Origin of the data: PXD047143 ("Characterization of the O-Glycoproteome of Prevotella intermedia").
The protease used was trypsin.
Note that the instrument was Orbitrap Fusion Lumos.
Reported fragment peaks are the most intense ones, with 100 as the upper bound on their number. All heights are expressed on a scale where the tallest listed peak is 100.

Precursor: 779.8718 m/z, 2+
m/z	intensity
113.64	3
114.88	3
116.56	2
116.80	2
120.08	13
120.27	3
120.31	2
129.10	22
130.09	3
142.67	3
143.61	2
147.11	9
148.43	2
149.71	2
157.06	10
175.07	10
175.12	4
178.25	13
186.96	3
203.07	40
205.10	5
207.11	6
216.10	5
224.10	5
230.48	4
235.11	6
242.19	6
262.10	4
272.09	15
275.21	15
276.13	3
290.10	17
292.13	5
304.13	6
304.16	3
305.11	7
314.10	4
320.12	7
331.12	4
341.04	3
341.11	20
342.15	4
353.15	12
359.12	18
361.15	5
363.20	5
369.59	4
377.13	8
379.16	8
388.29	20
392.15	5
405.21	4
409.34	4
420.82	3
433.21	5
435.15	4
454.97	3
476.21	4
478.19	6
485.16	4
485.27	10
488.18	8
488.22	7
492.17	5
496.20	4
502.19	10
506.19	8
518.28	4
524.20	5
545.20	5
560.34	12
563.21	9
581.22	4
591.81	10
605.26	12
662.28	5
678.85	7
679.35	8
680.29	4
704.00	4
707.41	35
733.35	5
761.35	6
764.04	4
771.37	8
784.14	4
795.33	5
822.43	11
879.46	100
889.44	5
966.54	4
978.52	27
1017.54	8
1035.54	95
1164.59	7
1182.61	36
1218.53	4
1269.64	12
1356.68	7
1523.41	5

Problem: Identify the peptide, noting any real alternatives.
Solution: SDSSFGVGDFGDLKK - confident

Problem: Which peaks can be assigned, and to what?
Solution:
  120.08 immonium F
  129.10 y1-H2O
  130.09 y1-NH3
  147.11 y1
  175.07 a2
  203.07 b2
  205.10 internal-FG
  207.11 internal-SF-CO
  235.11 internal-SF
  242.19 internal-LK
  262.10 a3
  272.09 b3-H2O
  275.21 y2
  290.10 b3
  292.13 internal-SFG
  304.16 internal-FGV
  320.12 internal-GDF
  359.12 b4-H2O
  377.13 b4
  379.16 internal-SSFG
  388.29 y3
  433.21 internal-FGDL
  435.15 internal-DFGD
  496.20 a5
  506.19 b5-H2O
  518.28 y10^2
  524.20 b5
  560.34 y5
  563.21 b6-H2O
  581.22 b6
  591.81 y11^2
  662.28 b7-H2O
  678.85 y13^2
  679.35 y13^2 M+1
  680.29 b7
  707.41 y6
  822.43 y7
  879.46 y8
  978.52 y9
  1017.54 y10-H2O
  1035.54 y10
  1182.61 y11
  1269.64 y12
  1356.68 y13

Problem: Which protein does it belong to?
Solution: 4-alpha-glucanotransferase (CTM58_09695, A0A2M8TWR0), residues 255 to 269 (shared; other genes: 13).

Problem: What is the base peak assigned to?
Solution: The signal at m/z 879.46 corresponds to y8, namely the last 8 residues (GDFGDLKK), charge 1+.

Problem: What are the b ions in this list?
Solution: b2, b3, b4, b5, b6 and b7.

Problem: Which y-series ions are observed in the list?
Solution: y1, y2, y3, y5, y6, y7, y8, y9, y10, y11, y12 and y13.